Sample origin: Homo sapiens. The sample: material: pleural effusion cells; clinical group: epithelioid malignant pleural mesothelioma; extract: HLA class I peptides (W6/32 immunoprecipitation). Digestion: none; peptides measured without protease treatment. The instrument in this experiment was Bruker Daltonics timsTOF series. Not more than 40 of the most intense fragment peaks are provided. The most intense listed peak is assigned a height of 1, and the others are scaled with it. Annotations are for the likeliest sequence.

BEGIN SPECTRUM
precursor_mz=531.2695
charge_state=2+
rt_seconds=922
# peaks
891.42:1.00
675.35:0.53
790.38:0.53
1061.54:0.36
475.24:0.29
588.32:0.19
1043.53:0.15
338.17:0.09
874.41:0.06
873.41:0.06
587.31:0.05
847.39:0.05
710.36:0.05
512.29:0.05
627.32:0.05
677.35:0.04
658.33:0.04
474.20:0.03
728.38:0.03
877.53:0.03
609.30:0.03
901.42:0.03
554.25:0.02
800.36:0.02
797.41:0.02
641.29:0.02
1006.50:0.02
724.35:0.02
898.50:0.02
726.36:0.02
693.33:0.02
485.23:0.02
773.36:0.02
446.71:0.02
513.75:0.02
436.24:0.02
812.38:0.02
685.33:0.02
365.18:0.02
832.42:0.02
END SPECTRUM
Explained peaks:
y2 +RY: 338.17
y3 +H: 475.24
y4 +I: 588.32
y5 +S: 675.35
y6 +D: 790.38
y7 +T: 891.42
b5: 474.20
b6 +I: 587.31
b7 +H: 724.35
y5-NH3: 658.33
y6-NH3: 773.36
y7-H2O: 873.41
y7-NH3: 874.41
prec: 1061.54
Top candidate: GLTDSIHRY
Confidence: 0.99
Modifications: none
Mass error: -5.4 ppm
Matched intensity: 80%
Cleavages seen: 6 of 8
Residues whose order the peaks leave open: G1-L2, R8-Y9